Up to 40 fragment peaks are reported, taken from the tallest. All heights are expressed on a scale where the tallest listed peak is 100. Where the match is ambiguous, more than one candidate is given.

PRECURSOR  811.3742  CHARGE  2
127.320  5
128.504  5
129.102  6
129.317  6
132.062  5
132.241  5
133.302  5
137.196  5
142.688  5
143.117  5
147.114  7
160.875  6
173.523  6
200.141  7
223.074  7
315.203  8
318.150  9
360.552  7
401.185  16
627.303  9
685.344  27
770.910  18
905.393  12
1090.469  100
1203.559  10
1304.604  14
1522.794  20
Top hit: GLM[+15.9949]TIGQYDYDTTK
Estimated confidence: good
Formula: C70H108N16O26S
Calculated monoisotopic mass: 1620.7341 Da
Cleavages seen: 6 of 13
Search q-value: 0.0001
Organism: Trichoplusia ni
Measured neutral mass: 1620.734 Da
Ion assignments: y1-H2O 129.102, a2 143.117, y1 147.114, b3 318.150, b4-H2O 401.185, y5 627.303, y7 905.393, y9 1090.469, y10 1203.559, y11 1304.604

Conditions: Species listed for the study: Spodoptera frugiperda and Trichoplusia ni. Recorded for this sample: strain: High Five; material: cells; extract: tryptic peptides, high pH reversed-phase prefractionated; method: MaxQuant Andromeda peak list, HCD FTMS. The protease used was trypsin. Fragment m/z values are singly charged equivalents where a charge could be assigned, and as recorded otherwise.